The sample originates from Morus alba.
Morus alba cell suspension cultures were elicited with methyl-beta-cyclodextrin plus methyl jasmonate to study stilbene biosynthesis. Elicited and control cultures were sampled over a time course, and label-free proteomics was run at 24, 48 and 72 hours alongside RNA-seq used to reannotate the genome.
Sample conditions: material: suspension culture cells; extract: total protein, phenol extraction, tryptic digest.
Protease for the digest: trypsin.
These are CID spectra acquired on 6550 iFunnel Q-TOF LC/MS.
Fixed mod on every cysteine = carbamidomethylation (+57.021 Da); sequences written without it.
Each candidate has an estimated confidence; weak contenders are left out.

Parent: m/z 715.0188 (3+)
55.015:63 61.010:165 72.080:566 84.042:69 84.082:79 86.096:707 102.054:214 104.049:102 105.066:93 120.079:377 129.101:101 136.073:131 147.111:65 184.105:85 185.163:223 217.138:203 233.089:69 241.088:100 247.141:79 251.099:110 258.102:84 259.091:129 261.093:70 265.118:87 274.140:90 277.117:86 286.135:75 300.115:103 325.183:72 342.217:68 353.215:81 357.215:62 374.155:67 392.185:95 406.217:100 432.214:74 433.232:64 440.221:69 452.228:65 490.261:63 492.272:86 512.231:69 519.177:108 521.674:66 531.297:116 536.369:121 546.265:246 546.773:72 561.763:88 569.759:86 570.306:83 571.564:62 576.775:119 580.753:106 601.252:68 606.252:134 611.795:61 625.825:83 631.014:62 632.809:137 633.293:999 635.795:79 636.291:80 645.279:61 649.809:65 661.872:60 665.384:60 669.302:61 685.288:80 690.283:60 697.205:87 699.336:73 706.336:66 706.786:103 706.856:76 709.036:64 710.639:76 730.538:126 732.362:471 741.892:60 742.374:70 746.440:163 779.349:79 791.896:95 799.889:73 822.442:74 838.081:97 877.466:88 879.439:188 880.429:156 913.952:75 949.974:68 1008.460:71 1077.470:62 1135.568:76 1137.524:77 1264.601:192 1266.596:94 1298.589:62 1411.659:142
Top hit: IKDYLLMEEEFVSNQER - very high
PTMs: none; Calculated mass: 2142.0303 Da; Share of listed intensity explained: 47%; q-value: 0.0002; Order not fixed by the main ion series: I1-D3, Y4-L6, M7-E8, Q15-R17
Fragment matches: 72.080 imm(V) | 84.082 imm(K-NH3) | 86.096 imm(L/I) | 102.054 imm(E) | 120.079 imm(F) | 136.073 imm(Y) | 247.141 internal FV | 259.091 internal EE | 265.118 y4-NH3(2+) | 277.117 internal EF | 357.215 b3 | 432.214 y3 | 440.221 y7(2+) | 519.177 internal MEEE | 546.265 y4 | 632.809 b10(2+) | 633.293 y5 | 706.336 b11(2+) | 732.362 y6 | 746.440 b6 | 879.439 y7 | 1008.460 y8 | 1135.568 b9 | 1137.524 y9 | 1264.601 b10 | 1411.659 b11